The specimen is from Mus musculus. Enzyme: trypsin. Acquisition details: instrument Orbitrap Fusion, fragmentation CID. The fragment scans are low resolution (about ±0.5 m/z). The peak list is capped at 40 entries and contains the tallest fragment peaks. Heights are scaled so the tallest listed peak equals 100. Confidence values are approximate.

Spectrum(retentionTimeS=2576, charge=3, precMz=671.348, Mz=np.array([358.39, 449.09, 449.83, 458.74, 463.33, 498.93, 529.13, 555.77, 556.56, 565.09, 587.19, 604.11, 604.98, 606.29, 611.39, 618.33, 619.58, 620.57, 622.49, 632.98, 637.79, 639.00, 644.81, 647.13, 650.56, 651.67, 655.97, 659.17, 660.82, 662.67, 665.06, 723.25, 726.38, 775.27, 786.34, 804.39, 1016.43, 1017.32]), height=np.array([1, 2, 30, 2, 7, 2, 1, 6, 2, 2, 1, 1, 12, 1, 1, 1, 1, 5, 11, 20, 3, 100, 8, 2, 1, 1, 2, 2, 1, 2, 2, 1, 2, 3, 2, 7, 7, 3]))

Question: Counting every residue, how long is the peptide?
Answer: Residue count: 12.

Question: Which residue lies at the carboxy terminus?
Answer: Lysine, written K.

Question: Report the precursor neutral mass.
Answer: The calculation (m/z − 1.00728) × 3 returns 2011.022 Da.

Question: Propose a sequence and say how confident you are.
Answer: (tmt)-K(tmt)QGGS(ph)PDEPDSK(tmt)
Confidence: 99%
Lower-ranked matches: none

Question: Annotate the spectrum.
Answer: {"b5-H3PO4(2+)": 449.83, "y2": 463.33, "b7-H3PO4(2+)": 555.77, "b7(2+)": 604.98, "prec-H3PO4(3+)": 639.00, "b10-H3PO4(2+)": 726.38, "b10(2+)": 775.27, "y5-H2O": 786.34, "y5": 804.39, "y7": 1016.43, "y7 M+1": 1017.32}

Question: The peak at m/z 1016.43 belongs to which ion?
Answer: m/z 1016.43 is labelled y7, which refers to the last 7 residues (PDEPDSK), charge 1+.

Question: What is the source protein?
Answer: A-kinase anchor protein 8-like (Akap8l, Q9R0L7), residues 280 to 291.